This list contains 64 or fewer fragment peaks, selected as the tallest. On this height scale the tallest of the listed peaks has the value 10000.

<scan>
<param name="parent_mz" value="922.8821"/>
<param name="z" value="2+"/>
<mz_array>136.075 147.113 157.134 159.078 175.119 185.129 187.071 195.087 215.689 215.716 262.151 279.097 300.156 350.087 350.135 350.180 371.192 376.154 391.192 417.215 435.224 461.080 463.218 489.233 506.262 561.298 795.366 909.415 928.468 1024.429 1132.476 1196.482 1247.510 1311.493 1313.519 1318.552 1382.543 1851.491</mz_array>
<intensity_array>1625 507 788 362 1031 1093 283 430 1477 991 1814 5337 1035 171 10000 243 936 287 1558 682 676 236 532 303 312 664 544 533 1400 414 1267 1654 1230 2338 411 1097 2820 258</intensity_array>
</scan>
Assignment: YDALADGDDNSM[Oxidation]GLESR
ID confidence: 99%
PTMs: oxidation on M12
Molecular formula: C73H113N21O33S
Precursor mass error: -1.8 ppm
Bond coverage: 11 of 16
Taxon: Brachypodium distachyon
Order not fixed by the main ion series: Y1-D2, A5-D6, G7-D8, S11-M12, G13-L14
Explained peaks:
175.119: y1+
262.151: y2+
391.192: y3+
561.298: y5+
795.366: y7+
909.415: y8+
1024.429: y9+
1196.482: y11+
1382.543: y13+
279.097: b2+
350.135: b3+
463.218: b4+
1247.510: y12-CH4SO+
1318.552: y13-CH4SO+
435.224: a4+
157.134: internal-AL-CO
159.078: internal-DA-CO
185.129: internal-AL
187.071: internal-DA
300.156: internal-DAL
371.192: internal-DALA
136.075: imm Y

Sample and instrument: The sample comes from Brachypodium distachyon. Recorded for this sample: material: leaf; health: healthy; extract: co-immunoprecipitation eluate, in-gel trypsin digest. The proteins underwent trypsin digestion. The mass spectrometer was Q Exactive HF. Fragments with a clear isotope pattern were recalculated as singly charged ions.